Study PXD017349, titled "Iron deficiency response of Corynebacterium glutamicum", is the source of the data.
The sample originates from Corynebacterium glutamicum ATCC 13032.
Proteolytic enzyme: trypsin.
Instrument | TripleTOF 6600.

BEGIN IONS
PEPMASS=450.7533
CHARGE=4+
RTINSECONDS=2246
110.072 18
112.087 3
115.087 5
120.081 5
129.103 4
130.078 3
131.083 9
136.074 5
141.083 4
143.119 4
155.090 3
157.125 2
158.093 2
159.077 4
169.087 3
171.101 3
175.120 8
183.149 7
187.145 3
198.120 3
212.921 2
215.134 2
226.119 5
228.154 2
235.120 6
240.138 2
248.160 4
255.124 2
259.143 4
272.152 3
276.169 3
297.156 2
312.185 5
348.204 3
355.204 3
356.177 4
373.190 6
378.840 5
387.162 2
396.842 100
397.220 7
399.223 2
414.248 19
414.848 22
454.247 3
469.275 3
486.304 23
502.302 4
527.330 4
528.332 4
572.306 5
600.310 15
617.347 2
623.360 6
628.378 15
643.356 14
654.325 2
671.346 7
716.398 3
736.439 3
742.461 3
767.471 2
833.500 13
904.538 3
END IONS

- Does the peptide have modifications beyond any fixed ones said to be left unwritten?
  No reportable modification.

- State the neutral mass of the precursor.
  1798.984 Da, which is the difference m/z − 1.00728 multiplied by 4.

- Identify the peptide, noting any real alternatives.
  SERLNAPQAPIHPITR - confident

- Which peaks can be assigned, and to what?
  y4 = 486.304, imm(H) = 110.072, b5 = 600.310, a6 = 643.356, y7 = 833.500, y1 = 175.120, b6 = 671.346, b4-NH3++ = 235.120, y5 = 623.360, y5++ = 312.185, y2-NH3 = 259.143, y4-NH3 = 469.275, y2 = 276.169, y8 = 904.538, imm(R-NH3) = 112.087, int. PIH = 348.204, y6 = 736.439, b6-NH3 = 654.325, y1-NH3 = 158.093, int. APQ = 297.156

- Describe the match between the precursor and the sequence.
  The m/z calculates to 450.7523, so the error is +2.2 ppm.